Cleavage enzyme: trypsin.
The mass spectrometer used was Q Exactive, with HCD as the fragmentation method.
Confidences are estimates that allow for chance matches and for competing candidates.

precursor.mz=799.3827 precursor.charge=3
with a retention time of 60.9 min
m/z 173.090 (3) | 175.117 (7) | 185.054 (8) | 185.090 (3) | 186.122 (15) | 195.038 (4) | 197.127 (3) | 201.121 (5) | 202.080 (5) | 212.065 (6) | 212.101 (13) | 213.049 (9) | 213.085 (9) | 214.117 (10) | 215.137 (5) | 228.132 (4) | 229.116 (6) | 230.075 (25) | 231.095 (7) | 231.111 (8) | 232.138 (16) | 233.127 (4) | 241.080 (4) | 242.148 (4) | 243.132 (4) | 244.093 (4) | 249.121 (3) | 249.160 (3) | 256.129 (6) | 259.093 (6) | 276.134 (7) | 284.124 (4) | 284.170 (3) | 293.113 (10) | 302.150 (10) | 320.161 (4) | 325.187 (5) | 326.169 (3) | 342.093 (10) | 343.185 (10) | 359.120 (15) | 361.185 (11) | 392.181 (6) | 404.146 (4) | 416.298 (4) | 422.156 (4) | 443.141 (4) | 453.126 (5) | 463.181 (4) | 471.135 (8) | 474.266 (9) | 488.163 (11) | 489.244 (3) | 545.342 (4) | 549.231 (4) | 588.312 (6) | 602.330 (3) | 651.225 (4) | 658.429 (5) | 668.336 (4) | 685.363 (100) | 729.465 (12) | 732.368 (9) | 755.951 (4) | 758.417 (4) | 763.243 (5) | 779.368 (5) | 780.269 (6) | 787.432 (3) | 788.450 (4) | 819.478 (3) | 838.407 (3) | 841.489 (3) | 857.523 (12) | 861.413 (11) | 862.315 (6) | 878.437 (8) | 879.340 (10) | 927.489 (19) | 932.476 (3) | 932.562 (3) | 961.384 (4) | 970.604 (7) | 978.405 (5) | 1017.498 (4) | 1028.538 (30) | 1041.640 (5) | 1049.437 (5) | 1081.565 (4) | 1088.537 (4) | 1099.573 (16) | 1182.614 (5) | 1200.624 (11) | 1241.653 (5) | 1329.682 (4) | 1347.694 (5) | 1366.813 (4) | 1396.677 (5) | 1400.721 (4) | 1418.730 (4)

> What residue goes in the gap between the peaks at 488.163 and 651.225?
Peak-to-peak difference 163.062; matches tyrosine (Y), residue mass 163.063.

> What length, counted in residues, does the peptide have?
It contains 21 residues.

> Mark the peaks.
y1 at 175.117, y2 at 232.138, y3 at 361.185, y4 at 474.266, y5 at 588.312, y6 at 685.363, y6 2+ at 343.185, y8 at 927.489, y9 at 1028.538, y10 at 1099.573, y11 at 1200.624, y12 at 1347.694, y13 at 1418.730, b2 at 230.075, b3 at 359.120, b4 at 488.163, b5 at 651.225, b6 at 780.269, b7 at 879.340, b8 at 978.405, b9 at 1049.437, y6-NH3 at 668.336, y10-H2O at 1081.565, y11-H2O at 1182.614, y12-H2O at 1329.682, y13-H2O at 1400.721, b2-H2O at 212.065, b2-NH3 at 213.049, b3-NH3 at 342.093, b4-NH3 at 471.135, b6-NH3 at 763.243, b7-NH3 at 862.315, b8-NH3 at 961.384, a2 at 202.080, int TA at 173.090, int EV-CO at 201.121, int PN at 212.101, int TQ[Deamidated]-H2O at 213.085, int Q[Deamidated]I-CO at 215.137, int NI at 228.132, int EV at 229.116, int TQ[Deamidated] at 231.095, int FT-H2O at 231.111, int EE-H2O at 241.080, int Q[Deamidated]I at 243.132, int NE at 244.093, int FT at 249.121, int EE at 259.093, int EY at 293.113, int AFT-H2O at 302.150, int AFT at 320.161, int IPN at 325.187, int YEV at 392.181, int EEY-H2O at 404.146, int EEY at 422.156

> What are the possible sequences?
1) DNEEYEVVAFTATQ[Deamidated]IPNIEGR - high, 98%